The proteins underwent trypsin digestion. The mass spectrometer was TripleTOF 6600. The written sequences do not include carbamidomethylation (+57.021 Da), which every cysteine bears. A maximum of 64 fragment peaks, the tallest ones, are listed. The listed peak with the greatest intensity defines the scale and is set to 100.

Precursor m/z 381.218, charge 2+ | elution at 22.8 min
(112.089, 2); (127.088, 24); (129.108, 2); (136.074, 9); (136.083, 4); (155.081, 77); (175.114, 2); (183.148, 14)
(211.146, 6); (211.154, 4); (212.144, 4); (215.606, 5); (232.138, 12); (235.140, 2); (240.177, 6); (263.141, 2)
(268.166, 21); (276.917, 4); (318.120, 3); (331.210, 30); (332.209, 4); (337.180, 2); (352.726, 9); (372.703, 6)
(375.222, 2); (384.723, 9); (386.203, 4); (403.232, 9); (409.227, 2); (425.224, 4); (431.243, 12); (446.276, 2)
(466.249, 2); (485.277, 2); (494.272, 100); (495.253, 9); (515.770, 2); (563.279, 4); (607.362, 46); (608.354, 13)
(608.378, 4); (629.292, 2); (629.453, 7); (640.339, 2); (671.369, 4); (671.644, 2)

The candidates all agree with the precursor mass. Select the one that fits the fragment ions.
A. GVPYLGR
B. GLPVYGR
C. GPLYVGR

C fits best.

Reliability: 98%
Matched peaks:
m/z 494.272: y4
m/z 155.081: b2
m/z 607.362: y5
m/z 331.210: y3
m/z 127.088: a2
m/z 268.166: b3
m/z 183.148: int. PL-CO
m/z 232.138: y2
m/z 431.243: b4
m/z 136.074: Imm-Y
m/z 403.232: a4
m/z 211.146: int. PL
m/z 240.177: a3
m/z 372.703: prec-NH3++
m/z 332.209: y3 13C
m/z 112.089: Imm-R-NH3
m/z 175.114: y1
m/z 235.140: int. YV-CO
m/z 263.141: int. YV